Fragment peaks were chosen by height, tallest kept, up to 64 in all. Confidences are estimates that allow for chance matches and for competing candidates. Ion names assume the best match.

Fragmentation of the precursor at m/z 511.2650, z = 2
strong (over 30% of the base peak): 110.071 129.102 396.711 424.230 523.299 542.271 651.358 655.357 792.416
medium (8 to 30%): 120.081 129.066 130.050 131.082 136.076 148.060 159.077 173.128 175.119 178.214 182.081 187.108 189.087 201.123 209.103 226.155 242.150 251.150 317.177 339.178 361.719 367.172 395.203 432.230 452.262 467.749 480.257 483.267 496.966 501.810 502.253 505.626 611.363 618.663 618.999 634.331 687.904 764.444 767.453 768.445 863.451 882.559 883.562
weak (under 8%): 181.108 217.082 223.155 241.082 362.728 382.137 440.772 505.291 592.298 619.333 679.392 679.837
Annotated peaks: y1 +R at 175.119 | y3 +GY at 395.203 | y4 +F at 542.271 | y5 +L at 655.357 | y6 +H at 792.416 | y6²⁺ at 396.711 | y7 +A at 863.451 | y7²⁺ at 432.230 | y8²⁺ +A at 467.749 | b2 +SA at 159.077 | b4 +AH at 367.172 | b5 +L at 480.257 | a2 at 131.082 | a4 at 339.178 | a5 at 452.262 | internal-AH-CO at 181.108 | internal-AH at 209.103 | internal-HL-CO at 223.155 | internal-HL at 251.150 | imm H at 110.071 | imm F at 120.081 | imm Y at 136.076
Call: SAAHLFGYR
Match probability: 0.99
Alternative assignments: none
PTMs: none
Chemical formula: C47H68N14O12
Precursor error: +1.3 ppm
Bond coverage: 7 of 8
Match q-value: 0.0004
From protein: Stearoyl-CoA desaturase (SCD, O00767)
Location: 266-274
Neutral mass: 1020.515 Da
Stretches of unproven order: G7-Y8

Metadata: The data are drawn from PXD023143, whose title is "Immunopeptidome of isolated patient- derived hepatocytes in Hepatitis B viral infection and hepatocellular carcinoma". Organism: Homo sapiens. Sample conditions: extract: HLA-I bound peptides (immunoprecipitation). The workflow contained no protease digestion step. MS instrument: Orbitrap Fusion Lumos | fragmentation: HCD.